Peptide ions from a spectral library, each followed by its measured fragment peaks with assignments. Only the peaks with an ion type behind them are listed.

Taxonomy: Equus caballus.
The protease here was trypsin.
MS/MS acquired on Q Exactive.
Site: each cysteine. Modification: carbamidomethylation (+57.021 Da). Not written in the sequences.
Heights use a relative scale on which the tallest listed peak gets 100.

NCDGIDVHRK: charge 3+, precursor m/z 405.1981
654.370	76% "y5",
539.342	28% "y4",
440.274	57% "y3",
412.741	49% "y7^2+",
327.688	48% "y5^2+",
270.174	58% "y4^2+",
220.640	48% "y3^2+",
147.113	29% "y1",
133.043	28% "imm(C(cam))",
130.087	40% "y1-17",
129.103	100% "y1-18",
110.072	83% "imm(H)"
Assignment confidence: 99%